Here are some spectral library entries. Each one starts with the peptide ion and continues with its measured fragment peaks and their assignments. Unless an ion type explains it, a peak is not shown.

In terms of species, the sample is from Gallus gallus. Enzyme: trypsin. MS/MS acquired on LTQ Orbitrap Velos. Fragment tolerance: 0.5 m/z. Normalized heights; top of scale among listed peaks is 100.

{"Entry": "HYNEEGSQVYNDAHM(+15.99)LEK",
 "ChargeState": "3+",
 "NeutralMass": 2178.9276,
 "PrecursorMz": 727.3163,
 "msms": [[301.3, 31.5, "b2"], [487.5, 16.1, "y8(2+)"], [536.5, 40.7, "y4"], [544.3, 24.8, "b4"], [568.9, 41.6, "y9(2+)"], [618.7, 19.2, "y10(2+)"], [673.5, 70.2, "y5"], [674.5, 36.1, "y5+i"], [744.5, 33.7, "y6"], [817.4, 32.1, "b7"], [819.3, 25.3, "y14(2+)"], [823.0, 40.7, "b14(2+)"], [859.5, 52.1, "y7"], [860.5, 30.6, "y7+i"], [883.6, 24.8, "y15(2+)"], [940.7, 100.0, "y16(2+)"], [945.5, 77.7, "b8"], [946.5, 38.5, "b8+i"], [973.4, 61.2, "y8"], [1017.7, 59.1, "b17(2+)"], [1022.1, 88.1, "y17(2+)"], [1044.5, 70.7, "b9"], [1045.5, 37.7, "b9+i"], [1136.6, 63.7, "y9"], [1137.6, 36.9, "y9+i"], [1235.7, 10.3, "y10"]]}
Assignment confidence: 99%

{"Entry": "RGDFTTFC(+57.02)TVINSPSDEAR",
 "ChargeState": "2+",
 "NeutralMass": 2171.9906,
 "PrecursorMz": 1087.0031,
 "msms": [[329.3, 53.7, "b3"], [375.3, 100.0, "y3"], [549.3, 20.0, "a5"], [577.2, 18.7, "y5 or b5"], [674.4, 14.0, "y6"], [761.6, 45.9, "y7"], [875.5, 30.6, "y8"], [1185.6, 39.0, "b10"], [1298.6, 22.2, "b11"], [1348.8, 15.0, "y12"], [1412.7, 24.3, "b12"], [1781.9, 14.9, "b16-17"], [1798.9, 92.0, "b16"], [1799.9, 61.3, "b16+i"], [1845.1, 45.7, "y16"], [1846.0, 25.3, "y16+i"], [1928.1, 24.1, "b17"]]}
Assignment confidence: 99%

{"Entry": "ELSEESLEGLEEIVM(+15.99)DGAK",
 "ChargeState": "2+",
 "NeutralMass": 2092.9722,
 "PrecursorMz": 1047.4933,
 "msms": [[390.3, 5.9, "y4"], [441.3, 5.2, "b4-18"], [537.3, 16.4, "y5"], [636.4, 24.0, "y6"], [637.4, 6.9, "y6+i"], [657.3, 9.3, "b6-18"], [749.6, 16.2, "y7"], [770.5, 7.7, "b7-18"], [788.5, 5.9, "b7"], [878.5, 29.1, "y8"], [879.6, 12.0, "y8+i"], [899.5, 13.3, "b8-18"], [917.6, 10.9, "b8"], [918.5, 6.6, "b8+i"], [974.6, 11.1, "b9"], [1007.5, 58.1, "y9"], [1008.6, 31.4, "y9+i"], [1069.7, 9.8, "b10-18"], [1070.7, 7.3, "b10-18+i"], [1087.7, 8.1, "b10"], [1120.7, 15.2, "y10"], [1121.7, 8.6, "y10+i"], [1177.6, 100.0, "y11"], [1178.7, 55.0, "y11+i"], [1216.7, 9.9, "b11"], [1289.8, 6.8, "y12-17"], [1306.6, 48.0, "y12"], [1307.7, 31.7, "y12+i"], [1345.7, 9.9, "b12"], [1419.8, 9.2, "y13"], [1458.7, 9.7, "b13"], [1459.9, 7.1, "b13+i"], [1506.9, 12.2, "y14"], [1508.0, 13.7, "y14+i"], [1635.9, 5.2, "y15"]]}
Assignment confidence: 99%

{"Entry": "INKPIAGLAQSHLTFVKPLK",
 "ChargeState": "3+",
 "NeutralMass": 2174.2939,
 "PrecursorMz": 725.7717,
 "msms": [[357.4, 3.8, "y3"], [672.6, 4.3, "b13(2+)"], [770.3, 7.3, "y14(2+)"], [805.8, 7.7, "y15(2+)"], [832.5, 4.6, "y7"], [901.9, 10.7, "y17-18(2+) or b17-17(2+)"], [910.9, 100.0, "y17(2+)"], [974.9, 8.8, "y18(2+)"], [1463.9, 2.3, "y13-18"], [1464.9, 1.6, "y13-18+i"]]}
Assignment confidence: 99%

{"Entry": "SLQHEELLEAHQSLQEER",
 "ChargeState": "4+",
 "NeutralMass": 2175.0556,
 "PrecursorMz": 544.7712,
 "msms": [[173.2, 11.2, "a2"], [175.2, 5.3, "y1"], [201.2, 7.5, "b2"], [304.3, 9.4, "y2"], [362.7, 9.8, "b6(2+)"], [419.4, 24.2, "b7(2+)"], [433.4, 26.6, "y3"], [476.0, 43.1, "b8(2+)"], [502.0, 26.6, "b13(3+)"], [561.3, 46.7, "y4"], [614.0, 100.0, "y10(2+)"], [659.6, 98.9, "y16(3+)"], [670.5, 67.5, "y11(2+)"], [727.2, 17.2, "y12(2+)"], [743.1, 53.6, "b13-18(2+)"], [752.1, 58.7, "b13(2+)"], [808.7, 32.4, "b14(2+)"], [837.5, 23.1, "b7"], [838.5, 10.9, "b7+i"]]}
Assignment confidence: 99%